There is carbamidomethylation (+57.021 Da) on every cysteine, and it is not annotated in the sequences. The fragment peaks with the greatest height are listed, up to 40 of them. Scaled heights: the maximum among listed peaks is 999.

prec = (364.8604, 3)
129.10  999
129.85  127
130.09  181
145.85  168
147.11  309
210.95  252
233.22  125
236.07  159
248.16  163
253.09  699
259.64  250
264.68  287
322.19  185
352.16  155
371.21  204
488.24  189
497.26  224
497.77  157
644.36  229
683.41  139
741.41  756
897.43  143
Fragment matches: y1 +K at 147.11, y2 +T at 248.16, y6 at 644.36, y7 +P at 741.41, y7++ at 371.21, y9++ +DH at 497.26, b3 +VDH at 352.16, y1-H2O at 129.10, y1-NH3 at 130.09, y9-H2O++ at 488.24
Peptide: VDHPPAEVTK (99%)
Formula: C48H77N13O16; Explained intensity: 56%; Bonds covered: 5 of 9; From protein: LIM domain and actin binding 1 (Lima1, G3HX69); Protein's organism: Cricetulus griseus; Observed mass: 1091.559 Da; Residues whose order the peaks leave open: D2-H3, P5-V8

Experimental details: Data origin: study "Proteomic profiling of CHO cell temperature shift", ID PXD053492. Material from Cricetulus griseus was analysed. The study asks how lowering culture temperature changes the proteome of a monoclonal antibody-producing CHO-K1 cell line. Shake-flask cultures were grown at 37 °C, and after 48 h some flasks were shifted to 31 °C while the others stayed at 37 °C. Cells were sampled for label-free LC-MS/MS proteomics. Experimental condition: strain: CHO-K1 (monoclonal antibody producing); material: cells; medium: SFM-II; treatment: 37 °C (no shift). Peptides were generated by digestion with trypsin. The fragmentation method was HCD, and the measurements were made on Orbitrap Eclipse.